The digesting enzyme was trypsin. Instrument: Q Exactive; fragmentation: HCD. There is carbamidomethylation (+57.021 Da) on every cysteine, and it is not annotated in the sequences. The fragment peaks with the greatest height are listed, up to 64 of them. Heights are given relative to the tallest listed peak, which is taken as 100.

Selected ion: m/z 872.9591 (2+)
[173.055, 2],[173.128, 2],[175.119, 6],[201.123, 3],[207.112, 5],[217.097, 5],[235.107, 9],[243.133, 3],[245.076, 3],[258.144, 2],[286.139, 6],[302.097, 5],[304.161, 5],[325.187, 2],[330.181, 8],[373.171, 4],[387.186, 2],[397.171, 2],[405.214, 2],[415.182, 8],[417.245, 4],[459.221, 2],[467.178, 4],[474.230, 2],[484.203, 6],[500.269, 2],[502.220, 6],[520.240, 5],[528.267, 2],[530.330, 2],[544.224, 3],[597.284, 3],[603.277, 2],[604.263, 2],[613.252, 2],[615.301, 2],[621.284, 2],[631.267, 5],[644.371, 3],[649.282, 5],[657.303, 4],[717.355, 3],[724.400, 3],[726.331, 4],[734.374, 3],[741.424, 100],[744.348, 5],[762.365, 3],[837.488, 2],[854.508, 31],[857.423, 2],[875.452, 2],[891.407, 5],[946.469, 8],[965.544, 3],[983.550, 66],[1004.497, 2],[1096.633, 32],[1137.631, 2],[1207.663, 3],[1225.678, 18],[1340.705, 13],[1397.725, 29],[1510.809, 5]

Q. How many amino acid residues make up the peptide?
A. Its length is 15 residues.

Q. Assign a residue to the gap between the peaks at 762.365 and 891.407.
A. Measured gap 129.042 versus residue mass 129.043: a match to glutamate (E).

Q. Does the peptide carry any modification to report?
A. Nope.

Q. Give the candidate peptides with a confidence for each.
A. FSLGDEIEIPNLIER
Estimated confidence: 99%

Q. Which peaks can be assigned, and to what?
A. 173.055 = internal GD, 173.128 = internal SL-CO, 175.119 = y1, 201.123 = internal SL, 207.112 = a2, 217.097 = b2-H2O, 235.107 = b2, 243.133 = internal EI, 245.076 = internal DE, 258.144 = internal SLG, 286.139 = internal LGD, 302.097 = internal GDE, 304.161 = y2, 325.187 = internal IPN, 330.181 = b3-H2O, 373.171 = internal SLGD, 405.214 = b4, 415.182 = internal LGDE, 417.245 = y3, 520.240 = b5, 530.330 = y4, 621.284 = a6, 631.267 = b6-H2O, 644.371 = y5, 649.282 = b6, 724.400 = y6-NH3, 734.374 = a7, 741.424 = y6, 744.348 = b7-H2O, 762.365 = b7, 837.488 = y7-NH3, 854.508 = y7, 891.407 = b8, 965.544 = y8-H2O, 983.550 = y8, 1004.497 = b9, 1096.633 = y9, 1207.663 = y10-H2O, 1225.678 = y10, 1340.705 = y11, 1397.725 = y12, 1510.809 = y13

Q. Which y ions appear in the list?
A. y1, y2, y3, y4, y5, y6, y7, y8, y9, y10, y11, y12 and y13.

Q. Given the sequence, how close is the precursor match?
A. Compared with the calculated m/z (872.9594), the error amounts to -0.4 ppm.